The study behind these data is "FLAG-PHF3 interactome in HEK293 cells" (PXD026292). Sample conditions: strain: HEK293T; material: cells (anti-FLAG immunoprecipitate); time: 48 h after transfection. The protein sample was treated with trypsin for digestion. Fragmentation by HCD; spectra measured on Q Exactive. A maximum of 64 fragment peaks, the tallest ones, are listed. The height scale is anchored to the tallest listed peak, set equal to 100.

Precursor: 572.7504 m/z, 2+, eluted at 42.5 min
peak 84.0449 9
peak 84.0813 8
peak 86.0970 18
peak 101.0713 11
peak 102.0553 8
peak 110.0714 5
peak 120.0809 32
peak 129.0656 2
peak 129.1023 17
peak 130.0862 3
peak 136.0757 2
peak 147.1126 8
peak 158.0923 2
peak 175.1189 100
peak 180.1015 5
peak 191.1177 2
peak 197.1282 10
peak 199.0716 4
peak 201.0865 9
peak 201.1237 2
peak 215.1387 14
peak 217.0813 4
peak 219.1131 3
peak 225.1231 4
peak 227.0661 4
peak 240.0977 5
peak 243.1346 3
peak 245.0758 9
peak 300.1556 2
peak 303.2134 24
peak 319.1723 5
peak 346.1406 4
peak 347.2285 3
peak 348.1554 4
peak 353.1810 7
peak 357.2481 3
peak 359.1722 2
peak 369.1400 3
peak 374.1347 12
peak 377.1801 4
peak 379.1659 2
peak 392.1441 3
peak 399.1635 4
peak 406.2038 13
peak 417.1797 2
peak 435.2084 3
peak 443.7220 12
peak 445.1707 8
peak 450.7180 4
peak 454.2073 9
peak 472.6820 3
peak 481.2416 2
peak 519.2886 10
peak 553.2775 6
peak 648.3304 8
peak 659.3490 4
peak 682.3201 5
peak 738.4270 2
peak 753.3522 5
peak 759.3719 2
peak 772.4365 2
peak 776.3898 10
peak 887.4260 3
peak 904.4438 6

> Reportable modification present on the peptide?
Reportable modification: yes; trioxidation on C7.

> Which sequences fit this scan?
1) EDFAEVC(+47.98)KR, fairly high

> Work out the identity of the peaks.
y1 (175.1189), y2 (303.2134), y3 (454.2073), y4 (553.2775), y5 (682.3201), y6 (753.3522), y6^2+ (377.1801), y7^2+ (450.7180), b2 (245.0758), b3 (392.1441), y1-NH3 (158.0923), b2-H2O (227.0661), b3-H2O (374.1347), b4-H2O (445.1707), a1 (102.0553), a2 (217.0813), internal FA-CO (191.1177), internal AE (201.0865), internal FA (219.1131), internal AEV (300.1556), internal FAE (348.1554), internal VC(+47.98)K (379.1659), imm E-H2O (84.0449), imm K-NH3 (84.0813), imm F (120.0809)

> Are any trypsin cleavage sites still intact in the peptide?
Cleavage was missed after K8, for a total of 1.